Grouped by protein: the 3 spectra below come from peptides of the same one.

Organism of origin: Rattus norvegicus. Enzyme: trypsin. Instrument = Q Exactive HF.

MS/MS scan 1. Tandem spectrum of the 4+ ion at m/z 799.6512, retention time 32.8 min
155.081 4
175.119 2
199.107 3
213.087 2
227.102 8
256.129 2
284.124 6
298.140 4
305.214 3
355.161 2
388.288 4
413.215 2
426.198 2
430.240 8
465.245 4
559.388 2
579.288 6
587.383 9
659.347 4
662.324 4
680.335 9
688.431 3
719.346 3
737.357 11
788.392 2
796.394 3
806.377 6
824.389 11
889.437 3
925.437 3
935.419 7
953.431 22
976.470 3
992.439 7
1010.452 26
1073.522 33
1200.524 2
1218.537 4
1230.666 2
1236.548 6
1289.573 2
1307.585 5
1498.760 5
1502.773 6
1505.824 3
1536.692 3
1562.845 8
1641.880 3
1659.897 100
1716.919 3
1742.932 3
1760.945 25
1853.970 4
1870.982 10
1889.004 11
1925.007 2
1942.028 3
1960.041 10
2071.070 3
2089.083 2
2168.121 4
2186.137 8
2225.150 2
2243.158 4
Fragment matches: {"155.081": "int. GP", "175.119": "y1", "199.107": "int. TP", "227.102": "int. PE", "256.129": "int. TPG", "284.124": "int. EGP", "298.140": "int. PEA", "305.214": "whole tag", "355.161": "int. GPEA", "413.215": "y4-NH3", "426.198": "int. PEAQ", "430.240": "y4", "465.245": "b1", "579.288": "b2", "587.383": "int. PGK(tmtpro)", "659.347": "y6", "662.324": "b3-H2O", "680.335": "b3", "688.431": "int. TPGK(tmtpro)", "719.346": "b4-H2O", "737.357": "b4", "788.392": "y7", "796.394": "a5", "806.377": "b5-H2O", "824.389": "b5", "889.437": "y8", "925.437": "a6", "935.419": "b6-H2O", "953.431": "b6", "976.470": "y9", "992.439": "b7-H2O", "1010.452": "b7", "1073.522": "y10", "1218.537": "b9-H2O", "1236.548": "b9", "1289.573": "b10-H2O", "1307.585": "b10", "1505.824": "y11", "1536.692": "b12", "1562.845": "y12", "1641.880": "y13-H2O", "1659.897": "y13", "1742.932": "y14-H2O", "1760.945": "y14", "1870.982": "y15-H2O", "1889.004": "y15", "1942.028": "y16-H2O", "1960.041": "y16", "2071.070": "y17-H2O", "2089.083": "y17", "2168.121": "y18-H2O", "2186.137": "y18", "2225.150": "y19-H2O", "2243.158": "y19"}
Match: (tmtpro)-C(cam)NTGSEGPEAQTPGK(tmtpro)PSTETQPGTR
Estimated confidence: secure, 99%

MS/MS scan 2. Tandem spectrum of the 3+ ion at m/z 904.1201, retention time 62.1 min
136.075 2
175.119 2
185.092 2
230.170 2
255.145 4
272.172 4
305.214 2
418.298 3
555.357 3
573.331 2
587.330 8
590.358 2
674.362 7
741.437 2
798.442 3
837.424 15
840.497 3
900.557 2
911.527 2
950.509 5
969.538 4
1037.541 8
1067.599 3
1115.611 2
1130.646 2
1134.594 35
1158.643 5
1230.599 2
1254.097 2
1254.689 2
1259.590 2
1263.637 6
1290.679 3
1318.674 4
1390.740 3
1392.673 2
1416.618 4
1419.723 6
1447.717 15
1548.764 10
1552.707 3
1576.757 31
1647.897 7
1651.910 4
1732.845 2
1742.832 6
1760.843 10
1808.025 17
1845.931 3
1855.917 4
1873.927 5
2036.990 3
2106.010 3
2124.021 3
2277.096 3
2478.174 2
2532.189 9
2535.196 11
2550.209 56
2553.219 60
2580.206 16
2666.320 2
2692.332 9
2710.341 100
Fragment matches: {"136.075": "Imm-Y", "175.119": "y1", "255.145": "y2-NH3", "272.172": "y2", "305.214": "whole tag", "573.331": "b2-NH3", "587.330": "y5", "590.358": "b2", "674.362": "y6", "798.442": "b4-NH3", "837.424": "y7", "911.527": "b5-NH3", "950.509": "y8", "1037.541": "y9", "1130.646": "a7", "1134.594": "y10", "1158.643": "b7", "1263.637": "y11", "1290.679": "a8", "1318.674": "b8", "1392.673": "y12", "1419.723": "a9", "1447.717": "b9", "1548.764": "a10", "1552.707": "y13", "1576.757": "b10", "1732.845": "a12", "1742.832": "b12-H2O", "1760.843": "b12", "1845.931": "a13", "1855.917": "b13-H2O", "1873.927": "b13", "2036.990": "b14", "2106.010": "b15-H2O", "2124.021": "b15", "2277.096": "y19", "2710.341": "prec"}
Match: (tmtpro)-ERPQLTEC(cam)EEPSIYSPAFPR
Estimated confidence: secure, 99%

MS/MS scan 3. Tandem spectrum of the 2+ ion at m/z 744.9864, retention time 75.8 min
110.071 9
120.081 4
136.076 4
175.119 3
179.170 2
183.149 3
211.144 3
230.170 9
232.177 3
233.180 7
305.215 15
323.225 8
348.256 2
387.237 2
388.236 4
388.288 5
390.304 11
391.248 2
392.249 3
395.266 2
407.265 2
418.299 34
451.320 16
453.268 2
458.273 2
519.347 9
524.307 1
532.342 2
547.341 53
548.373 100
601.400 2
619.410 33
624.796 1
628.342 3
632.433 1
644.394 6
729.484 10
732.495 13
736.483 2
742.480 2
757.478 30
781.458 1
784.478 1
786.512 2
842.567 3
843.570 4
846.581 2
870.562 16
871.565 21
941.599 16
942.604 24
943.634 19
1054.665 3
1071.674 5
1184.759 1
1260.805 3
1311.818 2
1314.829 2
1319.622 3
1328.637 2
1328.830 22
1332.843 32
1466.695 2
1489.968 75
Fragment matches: {"183.149": "int. PL-CO", "211.144": "int. PL", "305.215": "whole tag", "390.304": "a1", "395.266": "int. PLLA", "418.299": "b1", "451.320": "y1", "453.268": "int. EPLL", "519.347": "a2", "547.341": "b2", "548.373": "y2", "601.400": "y3-H2O", "619.410": "y3", "644.394": "b3", "729.484": "a4", "732.495": "y4", "757.478": "b4", "842.567": "a5", "870.562": "b5", "941.599": "b6", "1071.674": "y7"}
Match: (tmtpro)-LEPLLAPK(tmtpro)
Estimated confidence: secure, 99%

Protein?
Membrane-associated phosphatidylinositol transfer protein 1 (Pitpnm1, Q5U2N3).

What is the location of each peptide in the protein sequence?
CNTGSEGPEAQTPGKPSTETQPGTR (259-283), LEPLLAPK (738-745), ERPQLTECEEPSIYSPAFPR (880-899).

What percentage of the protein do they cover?
Together they cover 53 out of 1242 residues (4%).